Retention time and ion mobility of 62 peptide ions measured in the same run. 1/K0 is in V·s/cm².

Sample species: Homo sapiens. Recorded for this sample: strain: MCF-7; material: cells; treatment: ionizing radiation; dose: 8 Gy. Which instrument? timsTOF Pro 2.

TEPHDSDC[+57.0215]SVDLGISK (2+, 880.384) RT 17.5 min; 1/K0 = 1.076
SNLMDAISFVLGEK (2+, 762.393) RT 85.0 min; 1/K0 = 1.015
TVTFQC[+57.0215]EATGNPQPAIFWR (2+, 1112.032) RT 58.7 min; 1/K0 = 1.231
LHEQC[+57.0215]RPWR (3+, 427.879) RT 4.4 min; 1/K0 = 0.759
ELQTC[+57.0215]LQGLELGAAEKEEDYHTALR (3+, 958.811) RT 49.7 min; 1/K0 = 1.082
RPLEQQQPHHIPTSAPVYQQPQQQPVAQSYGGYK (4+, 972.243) RT 24.6 min; 1/K0 = 0.953
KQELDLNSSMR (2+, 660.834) RT 12.2 min; 1/K0 = 0.969
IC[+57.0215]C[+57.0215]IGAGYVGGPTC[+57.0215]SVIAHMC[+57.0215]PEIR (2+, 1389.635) RT 57.9 min; 1/K0 = 1.353
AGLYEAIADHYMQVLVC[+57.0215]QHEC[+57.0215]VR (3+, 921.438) RT 70.1 min; 1/K0 = 1.123
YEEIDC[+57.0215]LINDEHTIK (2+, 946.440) RT 42.3 min; 1/K0 = 1.203
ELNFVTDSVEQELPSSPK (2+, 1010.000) RT 57.3 min; 1/K0 = 1.174
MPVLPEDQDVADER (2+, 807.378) RT 33.9 min; 1/K0 = 1.028
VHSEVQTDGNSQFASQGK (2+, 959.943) RT 7.0 min; 1/K0 = 1.132
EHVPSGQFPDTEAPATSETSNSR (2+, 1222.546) RT 19.9 min; 1/K0 = 1.246
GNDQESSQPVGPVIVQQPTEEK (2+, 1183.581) RT 29.5 min; 1/K0 = 1.244
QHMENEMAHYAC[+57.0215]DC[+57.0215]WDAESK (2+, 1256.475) RT 27.7 min; 1/K0 = 1.255
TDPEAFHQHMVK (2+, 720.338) RT 7.6 min; 1/K0 = 0.996
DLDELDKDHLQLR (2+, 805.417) RT 31.7 min; 1/K0 = 1.075
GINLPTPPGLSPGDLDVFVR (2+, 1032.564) RT 81.4 min; 1/K0 = 1.237
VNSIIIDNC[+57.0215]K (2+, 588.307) RT 18.4 min; 1/K0 = 0.905
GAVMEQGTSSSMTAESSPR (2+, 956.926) RT 14.1 min; 1/K0 = 1.127
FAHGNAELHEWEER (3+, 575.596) RT 13.8 min; 1/K0 = 0.886
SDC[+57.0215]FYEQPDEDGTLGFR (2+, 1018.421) RT 47.1 min; 1/K0 = 1.158
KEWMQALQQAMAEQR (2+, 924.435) RT 48.3 min; 1/K0 = 1.112
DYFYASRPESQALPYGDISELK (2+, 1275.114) RT 57.5 min; 1/K0 = 1.329
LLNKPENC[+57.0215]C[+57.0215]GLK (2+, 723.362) RT 8.2 min; 1/K0 = 1.022
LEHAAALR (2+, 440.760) RT 1.1 min; 1/K0 = 0.819
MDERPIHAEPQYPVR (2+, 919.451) RT 15.5 min; 1/K0 = 1.118
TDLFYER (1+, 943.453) RT 23.0 min; 1/K0 = 1.267
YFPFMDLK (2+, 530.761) RT 61.6 min; 1/K0 = 0.885
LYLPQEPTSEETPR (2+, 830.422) RT 32.0 min; 1/K0 = 1.065
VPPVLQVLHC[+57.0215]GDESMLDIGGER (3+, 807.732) RT 69.9 min; 1/K0 = 0.967
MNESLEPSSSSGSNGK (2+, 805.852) RT 8.0 min; 1/K0 = 1.006
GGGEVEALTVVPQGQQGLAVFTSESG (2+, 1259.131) RT 76.2 min; 1/K0 = 1.350
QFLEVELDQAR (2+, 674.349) RT 44.4 min; 1/K0 = 0.967
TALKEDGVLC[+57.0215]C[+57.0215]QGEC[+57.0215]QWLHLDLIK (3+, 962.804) RT 62.8 min; 1/K0 = 1.077
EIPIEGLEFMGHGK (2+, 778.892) RT 51.8 min; 1/K0 = 1.083
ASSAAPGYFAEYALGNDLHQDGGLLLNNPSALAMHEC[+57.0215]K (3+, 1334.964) RT 73.2 min; 1/K0 = 1.286
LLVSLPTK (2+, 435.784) RT 35.5 min; 1/K0 = 0.793
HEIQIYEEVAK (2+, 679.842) RT 22.0 min; 1/K0 = 0.961
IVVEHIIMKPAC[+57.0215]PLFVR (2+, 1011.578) RT 49.3 min; 1/K0 = 1.275
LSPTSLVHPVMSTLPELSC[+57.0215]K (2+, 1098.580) RT 62.6 min; 1/K0 = 1.249
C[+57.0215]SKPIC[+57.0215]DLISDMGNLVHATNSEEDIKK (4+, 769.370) RT 62.6 min; 1/K0 = 1.009
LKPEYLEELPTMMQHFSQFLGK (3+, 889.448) RT 80.7 min; 1/K0 = 1.014
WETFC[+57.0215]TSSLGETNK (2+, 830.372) RT 35.3 min; 1/K0 = 1.057
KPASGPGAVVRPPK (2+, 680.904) RT 5.8 min; 1/K0 = 0.976
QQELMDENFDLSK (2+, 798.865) RT 40.6 min; 1/K0 = 1.060
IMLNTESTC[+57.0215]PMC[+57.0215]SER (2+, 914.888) RT 27.9 min; 1/K0 = 1.092
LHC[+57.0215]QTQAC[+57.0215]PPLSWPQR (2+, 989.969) RT 27.5 min; 1/K0 = 1.152
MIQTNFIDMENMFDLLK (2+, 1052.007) RT 87.2 min; 1/K0 = 1.223
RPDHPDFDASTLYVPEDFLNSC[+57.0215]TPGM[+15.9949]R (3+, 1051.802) RT 62.1 min; 1/K0 = 1.050
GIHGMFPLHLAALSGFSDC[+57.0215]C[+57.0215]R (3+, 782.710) RT 62.4 min; 1/K0 = 0.941
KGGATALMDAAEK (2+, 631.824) RT 11.1 min; 1/K0 = 0.945
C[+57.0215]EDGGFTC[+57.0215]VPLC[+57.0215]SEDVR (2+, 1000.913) RT 41.9 min; 1/K0 = 1.135
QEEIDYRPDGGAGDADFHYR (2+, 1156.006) RT 25.5 min; 1/K0 = 1.217
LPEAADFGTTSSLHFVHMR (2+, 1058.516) RT 45.7 min; 1/K0 = 1.338
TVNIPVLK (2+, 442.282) RT 19.8 min; 1/K0 = 0.815
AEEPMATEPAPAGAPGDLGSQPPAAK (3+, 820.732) RT 33.0 min; 1/K0 = 1.107
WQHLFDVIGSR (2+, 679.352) RT 45.6 min; 1/K0 = 0.980
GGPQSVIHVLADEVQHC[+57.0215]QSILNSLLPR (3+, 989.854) RT 83.4 min; 1/K0 = 1.109
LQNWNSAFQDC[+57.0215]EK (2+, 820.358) RT 29.7 min; 1/K0 = 1.054
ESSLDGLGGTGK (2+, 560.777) RT 13.1 min; 1/K0 = 0.886